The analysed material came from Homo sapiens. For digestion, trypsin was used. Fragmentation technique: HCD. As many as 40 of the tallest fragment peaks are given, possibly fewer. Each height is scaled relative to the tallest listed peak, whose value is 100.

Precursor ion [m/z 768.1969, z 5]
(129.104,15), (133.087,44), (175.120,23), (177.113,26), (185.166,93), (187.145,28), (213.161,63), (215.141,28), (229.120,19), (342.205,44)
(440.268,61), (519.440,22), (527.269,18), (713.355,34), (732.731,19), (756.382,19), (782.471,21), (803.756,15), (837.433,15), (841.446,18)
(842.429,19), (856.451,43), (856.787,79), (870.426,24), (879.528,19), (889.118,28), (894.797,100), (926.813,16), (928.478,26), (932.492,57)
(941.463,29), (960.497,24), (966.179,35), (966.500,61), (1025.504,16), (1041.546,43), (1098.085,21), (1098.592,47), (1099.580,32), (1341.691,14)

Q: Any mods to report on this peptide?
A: No modification to report.

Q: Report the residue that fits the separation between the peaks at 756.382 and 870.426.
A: The spacing of 114.044 matches asparagine (N), whose residue mass is 114.043.

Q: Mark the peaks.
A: 175.120 [y1], 527.269 [y4], 713.355 [y5], 841.446 [y6], 928.478 [y7], 1041.546 [y8], 1098.592 [y9], 1098.085 [y18^2], 803.756 [y20^3], 837.433 [y21^3], 856.451 [y22^3], 1341.691 [y23^2], 894.797 [y23^3], 932.492 [y24^3], 966.179 [y25^3], 213.161 [b2], 342.205 [b3], 756.382 [b7], 870.426 [b8], 941.463 [b9], 1025.504 [b10-NH3], 185.166 [a2], 842.429 [a8], 187.145 [int(TL-CO)], 215.141 [int(TL)], 229.120 [int(VE)], 856.787 [y22^3 13C]

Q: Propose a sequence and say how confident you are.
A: IVEIGDENATLDGTDVLFTGREFFVGLSKWTNHR
Assignment confidence: high

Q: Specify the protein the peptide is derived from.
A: Putative hydrolase DDAH2 (DDAH2, O95865), residues 114 to 147.

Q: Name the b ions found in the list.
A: b2, b3, b7, b8 and b9.

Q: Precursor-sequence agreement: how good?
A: Calculated m/z 768.1907 implies an error of +8.1 ppm.

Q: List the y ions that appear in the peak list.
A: y1, y4, y5, y6, y7, y8, y9, y18, y20, y21, y22, y23, y24 and y25.